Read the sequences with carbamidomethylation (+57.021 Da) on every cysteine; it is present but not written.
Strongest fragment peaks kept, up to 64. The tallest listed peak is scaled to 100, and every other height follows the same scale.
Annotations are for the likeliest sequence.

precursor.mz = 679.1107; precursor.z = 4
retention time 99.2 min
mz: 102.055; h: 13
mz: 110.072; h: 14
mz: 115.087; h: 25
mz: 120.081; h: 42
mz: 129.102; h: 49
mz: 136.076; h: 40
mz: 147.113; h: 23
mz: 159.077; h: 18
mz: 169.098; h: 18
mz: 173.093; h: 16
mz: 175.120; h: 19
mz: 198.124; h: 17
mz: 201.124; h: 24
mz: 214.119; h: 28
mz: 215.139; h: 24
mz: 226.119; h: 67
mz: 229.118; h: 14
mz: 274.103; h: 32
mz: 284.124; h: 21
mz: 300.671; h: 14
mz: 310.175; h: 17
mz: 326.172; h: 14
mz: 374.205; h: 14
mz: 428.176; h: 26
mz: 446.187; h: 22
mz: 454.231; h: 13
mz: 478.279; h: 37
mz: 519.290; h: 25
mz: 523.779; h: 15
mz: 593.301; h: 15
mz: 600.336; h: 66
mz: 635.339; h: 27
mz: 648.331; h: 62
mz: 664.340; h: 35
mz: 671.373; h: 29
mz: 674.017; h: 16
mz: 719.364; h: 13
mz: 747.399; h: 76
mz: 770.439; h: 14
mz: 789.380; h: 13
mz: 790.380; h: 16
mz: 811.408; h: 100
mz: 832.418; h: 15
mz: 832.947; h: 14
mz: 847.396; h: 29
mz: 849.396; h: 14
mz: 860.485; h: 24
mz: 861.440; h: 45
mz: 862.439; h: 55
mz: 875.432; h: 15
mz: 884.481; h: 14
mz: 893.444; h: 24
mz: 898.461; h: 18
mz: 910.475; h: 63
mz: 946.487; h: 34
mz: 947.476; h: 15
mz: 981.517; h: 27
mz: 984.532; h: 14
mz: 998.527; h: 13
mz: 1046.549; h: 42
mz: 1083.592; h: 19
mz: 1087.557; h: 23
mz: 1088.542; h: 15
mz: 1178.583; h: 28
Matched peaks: 147.113 [y1 +K], 600.336 [y6], 300.671 [y6++], 671.373 [y7 +A], 770.439 [y8 +V], 984.532 [y10 +DV], 1083.592 [y11 +V], 884.481 [y17++], 998.527 [y19++ +EV], 214.119 [b2 +VN], 847.396 [b7], 129.102 [y1-H2O], 201.124 [y2-NH3], 102.055 [E immonium], 120.081 [F immonium]
Matches: {"VNFDNKEVPQSPFKVDVVAPADVAK": 0.90}
Formula: C123H193N31O38; Calculated mass: 2712.4123 Da; Mass error: +0.5 ppm; Backbone bonds with an ion: 10 of 24; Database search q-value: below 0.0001; Source protein: Uncharacterized protein (DPMN_118122, A0A9D4JN80); Residues: 1701-1725; Precursor neutral mass: 2712.414 Da; Order taken from the database: V1-N2, F3-K6, P9-K14, D16-V17, P20-A24
Likely also present: ELMKDYLVGEIVESERK (3+, m/z 680.02): 519.290 [y4], 648.331 [y5], 747.399 [y6], 860.485 [y7], 893.444 [b7], 1046.549 [y9], 1178.583 [b10]

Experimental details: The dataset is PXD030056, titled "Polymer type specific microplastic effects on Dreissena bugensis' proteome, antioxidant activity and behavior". Species: Dreissena rostriformis bugensis. Proteolytic enzyme: trypsin. The measurements were made on Q Exactive HF-X.